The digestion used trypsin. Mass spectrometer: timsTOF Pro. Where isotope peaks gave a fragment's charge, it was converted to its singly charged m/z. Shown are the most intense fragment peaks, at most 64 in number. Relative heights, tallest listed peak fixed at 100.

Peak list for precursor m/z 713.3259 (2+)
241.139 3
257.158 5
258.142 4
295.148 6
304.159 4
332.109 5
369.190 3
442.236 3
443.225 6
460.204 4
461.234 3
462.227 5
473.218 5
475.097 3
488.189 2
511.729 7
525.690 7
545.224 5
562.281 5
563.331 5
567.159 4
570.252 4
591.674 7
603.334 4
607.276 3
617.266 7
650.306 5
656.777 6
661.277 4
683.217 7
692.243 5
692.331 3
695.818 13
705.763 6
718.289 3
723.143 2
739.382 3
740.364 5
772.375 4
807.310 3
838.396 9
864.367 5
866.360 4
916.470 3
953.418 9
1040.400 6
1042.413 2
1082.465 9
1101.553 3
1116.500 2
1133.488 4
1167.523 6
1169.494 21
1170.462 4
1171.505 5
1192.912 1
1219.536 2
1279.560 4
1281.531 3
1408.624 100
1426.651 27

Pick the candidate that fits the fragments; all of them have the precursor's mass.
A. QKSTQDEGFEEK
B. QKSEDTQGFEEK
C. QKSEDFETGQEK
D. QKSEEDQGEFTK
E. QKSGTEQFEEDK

C, that is, QKSEDFETGQEK.

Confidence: 0.99
Explained peaks: 461.234 = y4; 562.281 = y5; 838.396 = y7; 953.418 = y8; 1082.465 = y9; 1169.494 = y10; 257.158 = b2; 864.367 = b7; 511.729 = b9^2+; 1279.560 = b11; 258.142 = y2-H2O; 443.225 = y4-H2O; 570.252 = b5-H2O; 1133.488 = b10-NH3; 332.109 = int(SED); 460.204 = int(KSED)